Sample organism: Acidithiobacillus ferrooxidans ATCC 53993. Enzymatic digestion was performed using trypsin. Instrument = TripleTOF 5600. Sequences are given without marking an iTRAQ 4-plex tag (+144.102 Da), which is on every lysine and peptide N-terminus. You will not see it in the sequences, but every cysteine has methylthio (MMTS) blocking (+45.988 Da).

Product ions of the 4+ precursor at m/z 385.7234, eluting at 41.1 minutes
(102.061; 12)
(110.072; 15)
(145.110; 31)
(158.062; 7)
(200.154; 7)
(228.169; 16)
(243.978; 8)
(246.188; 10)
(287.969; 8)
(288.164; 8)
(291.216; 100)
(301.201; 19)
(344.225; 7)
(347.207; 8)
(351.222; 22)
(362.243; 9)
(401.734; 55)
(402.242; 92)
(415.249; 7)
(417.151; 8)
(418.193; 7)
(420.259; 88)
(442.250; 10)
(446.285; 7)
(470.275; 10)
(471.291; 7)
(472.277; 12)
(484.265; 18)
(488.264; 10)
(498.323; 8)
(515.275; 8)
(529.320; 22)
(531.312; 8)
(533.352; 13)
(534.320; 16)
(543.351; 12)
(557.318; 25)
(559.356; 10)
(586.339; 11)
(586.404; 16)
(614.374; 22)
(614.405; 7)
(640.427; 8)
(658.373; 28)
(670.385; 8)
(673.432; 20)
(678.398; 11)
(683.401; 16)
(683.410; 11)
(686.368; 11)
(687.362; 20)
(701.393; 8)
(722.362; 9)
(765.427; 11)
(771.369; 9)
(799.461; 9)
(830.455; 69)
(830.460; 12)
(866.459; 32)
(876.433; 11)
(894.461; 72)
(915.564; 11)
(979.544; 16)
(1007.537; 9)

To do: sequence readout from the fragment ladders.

The precursor ion (m/z 385.7234, charge 4+) has a neutral mass of 1538.864 Da.

y ladder as read from the C-terminus, with water plus a proton (19.018) as the base:
y1 291.216: +272.198 = K(+144.10)
y2 420.259: +129.043 = E
y3 533.352: +113.093 = L/I
End of the y ladder to MH+: 1006.52 = a gap that this step does not resolve

Take a proton (1.007) as the start and read the b series from the N-terminus:
b? 678.398: +677.391 = a gap that this step does not resolve
b? 765.427: +87.029 = S
b? 894.461: +129.034 = E
b? 1007.537: +113.076 = L/I
Gap from the last b ion to MH+ - H2O: 514.32 = a gap that this step does not resolve

That gives (677.391 Da)SELLEK; these steps do not settle the rest. I and L are not distinguished.

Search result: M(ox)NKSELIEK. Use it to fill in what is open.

677.391: (itraq4)-M(ox)NK(itraq4), 677.377 by calculation
The peptide's calculated mass is 1538.870 Da.

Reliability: 99%
Fragment matches: 145.110 tag ion | 291.216 y1 | 402.242 y2-H2O | 420.259 y2 | 533.352 y3 | 678.398 b3 | 765.427 b4 | 830.460 b5-CH4SO | 876.433 b5-H2O | 894.461 b5 | 1007.537 b6